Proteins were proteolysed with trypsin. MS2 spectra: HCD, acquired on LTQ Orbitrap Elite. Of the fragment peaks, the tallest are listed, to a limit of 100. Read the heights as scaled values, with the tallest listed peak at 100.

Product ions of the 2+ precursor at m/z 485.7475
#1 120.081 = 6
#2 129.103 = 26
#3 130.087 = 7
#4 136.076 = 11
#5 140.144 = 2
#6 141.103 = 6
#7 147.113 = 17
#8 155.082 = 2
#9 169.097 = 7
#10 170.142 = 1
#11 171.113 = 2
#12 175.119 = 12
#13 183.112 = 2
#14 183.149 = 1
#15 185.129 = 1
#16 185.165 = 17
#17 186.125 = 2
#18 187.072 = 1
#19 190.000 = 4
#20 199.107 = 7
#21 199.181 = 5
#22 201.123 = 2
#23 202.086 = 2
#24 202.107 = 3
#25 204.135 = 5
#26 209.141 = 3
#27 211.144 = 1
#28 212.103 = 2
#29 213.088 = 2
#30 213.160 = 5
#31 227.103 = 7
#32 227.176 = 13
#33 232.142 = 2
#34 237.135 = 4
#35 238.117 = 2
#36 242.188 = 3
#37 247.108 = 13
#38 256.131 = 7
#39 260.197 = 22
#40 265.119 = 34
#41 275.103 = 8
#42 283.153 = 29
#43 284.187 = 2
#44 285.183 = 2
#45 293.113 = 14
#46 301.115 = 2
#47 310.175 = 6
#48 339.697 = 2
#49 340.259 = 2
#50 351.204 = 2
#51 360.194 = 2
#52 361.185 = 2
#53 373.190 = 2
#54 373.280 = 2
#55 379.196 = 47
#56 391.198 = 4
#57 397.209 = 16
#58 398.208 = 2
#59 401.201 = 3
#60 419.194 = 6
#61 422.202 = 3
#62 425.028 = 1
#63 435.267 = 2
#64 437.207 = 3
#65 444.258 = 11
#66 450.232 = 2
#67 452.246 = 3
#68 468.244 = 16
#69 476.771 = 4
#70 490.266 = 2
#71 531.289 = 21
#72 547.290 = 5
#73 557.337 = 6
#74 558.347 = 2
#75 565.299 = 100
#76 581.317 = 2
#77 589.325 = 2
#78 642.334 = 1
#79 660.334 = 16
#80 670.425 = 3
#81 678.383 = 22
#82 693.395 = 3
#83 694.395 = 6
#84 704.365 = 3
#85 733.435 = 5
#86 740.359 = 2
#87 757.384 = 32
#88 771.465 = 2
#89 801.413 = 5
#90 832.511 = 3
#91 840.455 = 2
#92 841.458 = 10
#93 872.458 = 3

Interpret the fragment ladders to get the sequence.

Precursor record: m/z 485.7475 | charge 2+ | neutral mass 969.480 Da.

y series | from C-terminus | start H2O + H+ (19.018):
y1 147.113: +128.095 = K
y2 310.175: +163.062 = Y
y3 397.209: +87.034 = S
y4 468.244: +71.035 = A
y5 565.299: +97.055 = P
y6 678.383: +113.084 = L/I
What is left from the last y ion to MH+: 292.10 = possibly E + Y

What the steps support is [292.10]LPASYK; they leave the rest open. I and L are not distinguished.

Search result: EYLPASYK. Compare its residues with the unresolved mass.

292.10: EY, 292.106 by calculation
Its calculated mass is 969.481 Da, and the precursor gives 969.480.

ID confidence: high, 99%
Fragment ions: 129.10 y1-H2O, 130.09 y1-NH3, 136.08 imm Y, 141.10 PA-CO internal, 147.11 y1, 169.10 PA internal, 183.15 LP-CO internal, 211.14 LP internal, 238.12 PAS-H2O internal, 256.13 PAS internal, 265.12 a2, 275.10 b2-H2O, 283.15 y5++, 293.11 b2, 310.18 y2, 339.70 y6++, 379.20 y3-H2O, 397.21 y3, 419.19 PASY internal, 450.23 y4-H2O, 468.24 y4, 547.29 y5-H2O, 565.30 y5, 678.38 y6